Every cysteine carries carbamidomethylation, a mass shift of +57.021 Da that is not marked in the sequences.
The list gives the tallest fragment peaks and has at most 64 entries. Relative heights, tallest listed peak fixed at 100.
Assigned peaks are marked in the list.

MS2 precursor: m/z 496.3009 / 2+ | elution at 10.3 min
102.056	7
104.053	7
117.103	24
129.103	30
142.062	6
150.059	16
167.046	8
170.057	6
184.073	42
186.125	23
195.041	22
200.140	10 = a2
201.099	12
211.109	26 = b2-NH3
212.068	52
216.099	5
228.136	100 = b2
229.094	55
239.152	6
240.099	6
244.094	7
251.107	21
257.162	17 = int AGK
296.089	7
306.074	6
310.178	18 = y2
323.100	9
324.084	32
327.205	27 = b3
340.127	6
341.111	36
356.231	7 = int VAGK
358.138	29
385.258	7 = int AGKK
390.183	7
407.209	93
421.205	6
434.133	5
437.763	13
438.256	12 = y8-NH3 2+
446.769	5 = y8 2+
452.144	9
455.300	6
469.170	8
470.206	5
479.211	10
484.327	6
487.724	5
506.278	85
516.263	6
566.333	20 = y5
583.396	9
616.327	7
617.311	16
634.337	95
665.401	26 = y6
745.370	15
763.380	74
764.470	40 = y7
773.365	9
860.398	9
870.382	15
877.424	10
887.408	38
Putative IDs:
* VQVVAGKKY: 99%
Modified residues: none | Molecular formula: C46H78N12O12 | Theoretical neutral mass: 990.5862 Da | Mass error: +1.0 ppm | Bonds covered: 5 of 8 | Protein: Kininogen-1 (KNG1, P01042) | Position in protein: 309-317 | Precursor neutral mass: 990.587 Da | Peptide ends: one end was not made by the enzyme

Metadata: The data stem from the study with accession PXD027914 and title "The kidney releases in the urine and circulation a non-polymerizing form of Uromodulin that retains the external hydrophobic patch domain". Sample origin: Homo sapiens. The sample: method: Orbitrap Fusion Lumos, chymotrypsin digest, EThcD. The protein sample was treated with chymotrypsin for digestion. Precursors were fragmented using HCD.